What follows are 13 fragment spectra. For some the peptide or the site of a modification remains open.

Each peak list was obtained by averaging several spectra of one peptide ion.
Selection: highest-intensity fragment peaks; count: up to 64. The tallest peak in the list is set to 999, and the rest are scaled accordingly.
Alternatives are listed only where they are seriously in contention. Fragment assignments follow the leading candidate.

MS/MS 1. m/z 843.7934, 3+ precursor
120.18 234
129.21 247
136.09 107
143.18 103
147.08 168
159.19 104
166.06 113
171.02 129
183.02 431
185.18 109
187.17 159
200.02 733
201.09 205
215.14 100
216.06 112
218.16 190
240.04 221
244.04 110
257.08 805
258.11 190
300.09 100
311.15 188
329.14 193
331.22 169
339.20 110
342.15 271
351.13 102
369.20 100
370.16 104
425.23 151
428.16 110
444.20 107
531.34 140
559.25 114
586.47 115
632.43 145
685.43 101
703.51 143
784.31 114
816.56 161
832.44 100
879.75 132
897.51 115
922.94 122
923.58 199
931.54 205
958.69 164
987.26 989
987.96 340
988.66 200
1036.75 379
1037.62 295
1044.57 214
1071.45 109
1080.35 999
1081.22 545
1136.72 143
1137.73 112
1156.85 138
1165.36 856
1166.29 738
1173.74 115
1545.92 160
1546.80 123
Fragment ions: y1 at 147.08, b2-H2O at 183.02, y2-H2O at 200.02, y2 at 218.16, b3-H2O at 240.04, y3 at 331.22, y4 at 444.20, y5 at 531.34, y6 at 632.43, b8 or y7-H2O at 685.43, y7 at 703.51, y8 at 816.56, y16^2 at 879.75, y17^2 at 922.94, y9 at 931.54, y18^2 at 958.69, y19^2 at 987.26, y20^2 at 1036.75, y10 at 1044.57, y21^2 at 1080.35, y22^2 at 1136.72, b23^2 at 1156.85, y23^2 at 1165.36, y14 at 1545.92, y14+i at 1546.80
Call: AQ[+0.9840]GLSVGASLVEEDKLDLATSLLAK
Conf.: 99%
Share of listed intensity explained: 50%; Bonds covered: 19 of 24

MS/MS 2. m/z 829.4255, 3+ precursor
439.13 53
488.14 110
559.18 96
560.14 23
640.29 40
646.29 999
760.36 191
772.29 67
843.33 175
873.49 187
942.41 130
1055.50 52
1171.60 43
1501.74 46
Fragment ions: b5 at 488.14, a6 at 559.18, b7-H2O at 640.29, y6 at 646.29, y15^2 at 772.29, y19-NH3^2 at 942.41, y11 at 1171.60, b16 at 1501.74
Call: AEATDVAN[+0.9840]AVLDGSDAILLGAETLR
Conf.: 55%

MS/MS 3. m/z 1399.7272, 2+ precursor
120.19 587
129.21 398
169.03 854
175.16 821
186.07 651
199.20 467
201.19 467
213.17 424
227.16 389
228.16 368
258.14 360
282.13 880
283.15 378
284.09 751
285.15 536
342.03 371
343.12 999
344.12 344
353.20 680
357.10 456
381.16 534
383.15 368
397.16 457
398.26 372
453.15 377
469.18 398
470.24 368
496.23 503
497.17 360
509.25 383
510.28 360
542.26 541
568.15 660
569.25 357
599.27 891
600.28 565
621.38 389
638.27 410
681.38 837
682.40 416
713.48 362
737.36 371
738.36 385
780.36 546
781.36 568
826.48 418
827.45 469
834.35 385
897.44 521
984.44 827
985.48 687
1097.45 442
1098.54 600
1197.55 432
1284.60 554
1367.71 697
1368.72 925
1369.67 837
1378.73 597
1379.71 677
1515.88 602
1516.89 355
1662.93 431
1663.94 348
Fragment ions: imm. F at 120.19, b2-NH3 at 169.03, y1 at 175.16, b2 at 186.07, y3 at 343.12, b4-NH3 at 383.15, b6 at 568.15, b7 at 681.38, b7+i at 682.40, y7 at 713.48, b8 at 780.36, y8 at 827.45, y11 at 1098.54, y12 at 1197.55, y14 at 1368.72, y14+i at 1369.67, y15 at 1515.88, y15+i at 1516.89, y16 at 1662.93, y16+i at 1663.94
Call: ANVDPALVQEVFFGNVLSANLGQ[+0.9840]APAR
Conf.: 45%
Other candidates: ANVDPALVQEVFFGN[+0.9840]VLSANLGQAPAR 40%; ANVDPALVQEVFFGNVLSAN[+0.9840]LGQAPAR 15%

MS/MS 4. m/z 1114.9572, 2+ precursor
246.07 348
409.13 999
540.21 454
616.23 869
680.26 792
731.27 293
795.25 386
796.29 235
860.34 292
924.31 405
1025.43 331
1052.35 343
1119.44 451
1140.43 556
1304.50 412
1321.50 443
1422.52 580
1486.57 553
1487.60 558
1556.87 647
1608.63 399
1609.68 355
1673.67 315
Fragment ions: b5-NH3 at 540.21, y6 at 680.26, y7 at 795.25, y7+i at 796.29, y8 at 924.31, y9 at 1052.35, y13 at 1486.57, y13+i at 1487.60
Call: DNLTLWTSDMQEDGGDEM[+15.9949]R
Conf.: 90%
Share of listed intensity explained: 34%; Bonds covered: 5 of 18

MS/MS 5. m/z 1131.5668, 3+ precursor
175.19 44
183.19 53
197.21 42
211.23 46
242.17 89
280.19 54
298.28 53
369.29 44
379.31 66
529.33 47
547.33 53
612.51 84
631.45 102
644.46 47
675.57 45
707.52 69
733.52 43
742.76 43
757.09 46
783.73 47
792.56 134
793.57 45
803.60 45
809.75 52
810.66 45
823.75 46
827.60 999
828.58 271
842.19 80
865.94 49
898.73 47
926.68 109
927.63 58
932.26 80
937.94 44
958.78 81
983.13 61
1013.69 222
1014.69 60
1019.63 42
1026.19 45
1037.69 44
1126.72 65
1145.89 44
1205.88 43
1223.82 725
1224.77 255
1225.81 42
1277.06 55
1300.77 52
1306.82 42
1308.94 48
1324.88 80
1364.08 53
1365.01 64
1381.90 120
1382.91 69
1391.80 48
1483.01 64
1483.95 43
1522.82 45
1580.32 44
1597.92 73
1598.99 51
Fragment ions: y1 at 175.19, b3 at 242.17, b6-H2O at 529.33, b6 at 547.33, y13^2 at 612.51, y7 at 631.45, b15^2 at 792.56, y9 at 827.60, y9+i at 828.58, b16^2 at 842.19, b17^2 at 898.73, y10 at 926.68, y10+i at 927.63, y11 at 1013.69, y11+i at 1014.69, b20-H2O^2 at 1026.19, y12 at 1126.72, y13-H2O at 1205.88, y13 at 1223.82, y13+i at 1224.77, y14-H2O at 1306.82, y26^2 at 1308.94, y14 at 1324.88, y15 at 1381.90, y15+i at 1382.91, y16 at 1483.01, y16+i at 1483.95, y17 at 1597.92, y17+i at 1598.99
Call: AVAM[+15.9949]SATEGLM[+15.9949]RGM[+15.9949]EVIDTGTPLSVPVGGATLGR
Conf.: 90%
Share of listed intensity explained: 70%; Bonds covered: 16 of 33

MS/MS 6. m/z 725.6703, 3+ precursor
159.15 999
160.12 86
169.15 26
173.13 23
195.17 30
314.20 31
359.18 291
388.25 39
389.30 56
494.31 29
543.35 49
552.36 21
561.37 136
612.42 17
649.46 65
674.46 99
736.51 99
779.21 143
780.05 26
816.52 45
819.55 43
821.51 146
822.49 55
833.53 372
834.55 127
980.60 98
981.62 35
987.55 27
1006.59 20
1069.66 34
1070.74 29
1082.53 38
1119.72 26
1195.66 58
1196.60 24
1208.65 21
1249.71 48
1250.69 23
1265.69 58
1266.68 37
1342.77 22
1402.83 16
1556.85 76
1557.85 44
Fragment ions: imm. W at 159.15, b2 at 173.13, b3 at 359.18, y4-NH3 at 388.25, a4 at 494.31, y16^3 at 552.36, y6 at 649.46, y7 at 736.51, y15^2 at 779.21, y8-NH3 at 816.52, y8 at 833.53, y8+i at 834.55, y9 at 980.60, y9+i at 981.62, b10 at 1082.53, b11 at 1195.66, b11+i at 1196.60, y11 at 1208.65, y12 at 1265.69, y12+i at 1266.68, b12 at 1342.77, y13 at 1402.83, y15 at 1556.85, y15+i at 1557.85
Call: DGWYPPGHGDIFPSLMNSGK
Conf.: 99%
Share of listed intensity explained: 73%; Bonds covered: 12 of 19

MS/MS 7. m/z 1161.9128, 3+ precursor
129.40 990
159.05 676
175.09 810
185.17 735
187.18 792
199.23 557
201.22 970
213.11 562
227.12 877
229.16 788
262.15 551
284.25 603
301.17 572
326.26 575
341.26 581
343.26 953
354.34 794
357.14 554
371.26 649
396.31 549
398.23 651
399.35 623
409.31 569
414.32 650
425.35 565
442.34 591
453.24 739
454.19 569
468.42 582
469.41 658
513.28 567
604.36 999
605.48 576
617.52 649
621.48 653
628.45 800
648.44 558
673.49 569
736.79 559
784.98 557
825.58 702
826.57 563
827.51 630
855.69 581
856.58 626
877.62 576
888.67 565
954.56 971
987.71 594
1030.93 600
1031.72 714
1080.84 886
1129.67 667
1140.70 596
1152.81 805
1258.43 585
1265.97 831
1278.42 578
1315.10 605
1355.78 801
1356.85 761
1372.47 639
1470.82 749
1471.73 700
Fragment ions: y1 at 175.09, b2 at 187.18, b4 at 343.26, b6 at 513.28, y5 at 617.52, b7 at 628.45, y7 at 825.58, y24^3 or b18-H2O^2 at 877.62, y8 at 954.56, y17^2 at 987.71, y19^2 at 1080.84, y10 at 1140.70, b25^2 or y23^2 at 1265.97, y12 at 1355.78, y12+i at 1356.85, y25^2 at 1372.47, y13 at 1470.82, y13+i at 1471.73
Call: DAVGGLDILVN[+0.9840]NAAVSFNEIDTNSVEHAETVLR
Conf.: 25%
Other candidates: DAVGGLDILVNNAAVSFNEIDTN[+0.9840]SVEHAETVLR 25%; DAVGGLDILVNN[+0.9840]AAVSFNEIDTNSVEHAETVLR 20%; DAVGGLDILVNNAAVSFN[+0.9840]EIDTNSVEHAETVLR 20%

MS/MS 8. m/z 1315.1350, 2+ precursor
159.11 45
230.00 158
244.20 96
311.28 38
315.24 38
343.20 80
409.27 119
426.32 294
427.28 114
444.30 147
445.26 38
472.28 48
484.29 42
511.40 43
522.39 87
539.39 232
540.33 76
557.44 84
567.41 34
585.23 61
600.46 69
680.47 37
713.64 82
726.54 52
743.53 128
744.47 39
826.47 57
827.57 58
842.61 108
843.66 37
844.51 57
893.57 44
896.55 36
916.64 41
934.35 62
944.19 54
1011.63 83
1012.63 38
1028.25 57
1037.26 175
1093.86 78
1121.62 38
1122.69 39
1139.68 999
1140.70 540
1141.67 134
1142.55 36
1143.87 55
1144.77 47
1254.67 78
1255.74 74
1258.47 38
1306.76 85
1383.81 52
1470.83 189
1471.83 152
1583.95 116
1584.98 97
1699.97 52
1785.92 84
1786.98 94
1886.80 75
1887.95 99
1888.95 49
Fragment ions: imm. W at 159.11, b2 at 230.00, y2 at 244.20, b3 at 343.20, b4-H2O or y4-H2O at 426.32, y4 or b4 at 444.30, b5-H2O at 539.39, b5 at 557.44, y5 at 600.46, y6 at 713.64, b6-NH3 at 726.54, b6 at 743.53, b6+i at 744.47, b7-H2O at 826.47, b7-NH3 at 827.57, y7 at 842.61, y7+i at 843.66, b7 at 844.51, y16^2 at 893.57, y17^2 at 944.19, y18-H2O^2 at 1028.25, y18^2 at 1037.26, y10-H2O at 1121.62, y10-NH3 at 1122.69, y10 at 1139.68, y10+i at 1140.70, y11 at 1254.67, y11+i at 1255.74, y12 at 1383.81, y13 at 1470.83, y13+i at 1471.83, y14 at 1583.95, y14+i at 1584.98, y16 at 1785.92, y16+i at 1786.98
Call: DNLTLWTSDISEDPAEEIREAPK
Conf.: 85%
Other candidates: DNLTLWTSDISEDPAEEIERAPK 10%
Share of listed intensity explained: 73%; Bonds covered: 14 of 22

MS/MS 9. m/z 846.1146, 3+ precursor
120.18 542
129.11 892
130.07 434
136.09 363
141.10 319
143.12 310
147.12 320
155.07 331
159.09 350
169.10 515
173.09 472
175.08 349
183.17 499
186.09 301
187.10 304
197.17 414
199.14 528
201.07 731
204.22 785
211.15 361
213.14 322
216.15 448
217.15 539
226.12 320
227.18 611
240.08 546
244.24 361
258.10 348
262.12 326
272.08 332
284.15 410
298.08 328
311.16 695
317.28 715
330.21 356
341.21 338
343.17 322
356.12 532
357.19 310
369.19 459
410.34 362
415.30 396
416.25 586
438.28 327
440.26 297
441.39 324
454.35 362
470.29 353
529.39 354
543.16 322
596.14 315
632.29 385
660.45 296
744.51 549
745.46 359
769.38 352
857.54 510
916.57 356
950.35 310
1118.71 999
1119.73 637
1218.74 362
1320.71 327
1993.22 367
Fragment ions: imm. F at 120.18, y1-H2O at 129.11, y1 at 147.12, b3^2 or y2-H2O at 186.09, y2 at 204.22, b2 at 258.10, y3 at 317.28, y4 at 416.25, b4 at 470.29, y5 at 529.39, b13^2 at 660.45, y7 at 744.51, y8 at 857.54, y11 at 1118.71, y11+i at 1119.73
Call: EKLVDTN[+0.9840]GAGDAFVGGFLSQLVLGK
Conf.: 95%
Share of listed intensity explained: 30%; Bonds covered: 11 of 24

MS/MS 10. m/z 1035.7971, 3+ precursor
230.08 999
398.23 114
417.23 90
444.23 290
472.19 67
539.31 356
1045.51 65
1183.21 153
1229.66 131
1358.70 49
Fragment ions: b2 at 230.08, b4 at 444.23, b5-H2O at 539.31, y13 at 1229.66
Call: DNLTLWTSDLTEDGADEGKDAPKGDAGEGQ
Conf.: 60%

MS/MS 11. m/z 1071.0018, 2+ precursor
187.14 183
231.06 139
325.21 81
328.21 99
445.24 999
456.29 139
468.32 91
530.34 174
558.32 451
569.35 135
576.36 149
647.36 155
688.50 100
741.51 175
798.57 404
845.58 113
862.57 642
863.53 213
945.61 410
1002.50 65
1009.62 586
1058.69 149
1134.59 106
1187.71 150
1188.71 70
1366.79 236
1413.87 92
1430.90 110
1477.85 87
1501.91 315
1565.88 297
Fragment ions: b2 at 231.06, b4-H2O at 445.24, b5-H2O at 558.32, b5 at 576.36, b6 at 647.36, y8-NH3 at 845.58, y8 at 862.57, y8+i at 863.53, b9-NH3 at 1002.50, y9 at 1009.62, y12 at 1366.79, y13-NH3 at 1477.85, y14 at 1565.88
Call: DDMTIAQDEIFGPVM[+15.9949]ALMK
Conf.: 55%
Other candidates: DDMTIAQDEIFGPVMALM[+15.9949]K 35%

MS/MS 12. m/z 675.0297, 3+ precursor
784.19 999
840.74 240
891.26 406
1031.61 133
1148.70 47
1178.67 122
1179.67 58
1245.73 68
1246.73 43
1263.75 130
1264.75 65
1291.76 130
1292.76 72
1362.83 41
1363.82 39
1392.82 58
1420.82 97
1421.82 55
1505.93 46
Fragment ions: y13^2 at 784.19, y14^2 at 840.74, y15^2 at 891.26, y9 at 1148.70, y10-H2O at 1245.73, y10 at 1263.75, y10+i at 1264.75, y11 at 1362.83, y11+i at 1363.82
Call: EITLGFVDLLRDDFIEK
Conf.: 90%
Share of listed intensity explained: 71%; Bonds covered: 6 of 16

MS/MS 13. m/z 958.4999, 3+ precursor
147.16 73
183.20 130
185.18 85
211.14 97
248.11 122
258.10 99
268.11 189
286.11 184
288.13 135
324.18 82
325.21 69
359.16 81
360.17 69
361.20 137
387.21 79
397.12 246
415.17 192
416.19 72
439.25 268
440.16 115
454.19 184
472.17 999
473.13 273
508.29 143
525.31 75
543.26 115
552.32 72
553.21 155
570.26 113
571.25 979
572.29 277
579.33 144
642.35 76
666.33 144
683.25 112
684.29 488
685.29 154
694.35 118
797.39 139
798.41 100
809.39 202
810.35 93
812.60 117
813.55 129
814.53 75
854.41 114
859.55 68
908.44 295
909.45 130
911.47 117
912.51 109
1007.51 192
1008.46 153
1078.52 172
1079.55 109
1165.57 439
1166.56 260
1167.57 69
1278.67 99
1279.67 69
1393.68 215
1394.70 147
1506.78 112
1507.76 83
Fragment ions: y1 at 147.16, b2 at 185.18, y2 at 248.11, a3 at 258.10, b3-H2O at 268.11, b3 at 286.11, y3 at 361.20, a4 at 387.21, b4-H2O at 397.12, b4 at 415.17, b4+i at 416.19, b5-H2O at 454.19, b5 at 472.17, b5+i at 473.13, y4 at 508.29, a6 at 543.26, b6-H2O at 553.21, b6 at 571.25, b6+i at 572.29, y5 at 579.33, b7-H2O at 666.33, b7 or b14^2 at 684.29, y6 at 694.35, b8 at 797.39, y7 at 809.39, b9 at 854.41, y8 at 908.44, y8+i at 909.45, y9 at 1007.51, y9+i at 1008.46, y10 at 1078.52, y10+i at 1079.55, y11 at 1165.57, y11+i at 1166.56, y12 at 1278.67, y12+i at 1279.67, y13 at 1393.68, y13+i at 1394.70, y14 at 1506.78, y14+i at 1507.76
Call: [+42.0106]-AATEGVLLGMGN[+0.9840]PLLDISAVVDDAFLTK
Conf.: 99%
Share of listed intensity explained: 77%; Bonds covered: 21 of 27

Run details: Species of origin: Zea mays. Fragment ions were generated by HCD. Fragment tolerance: 0.5 m/z.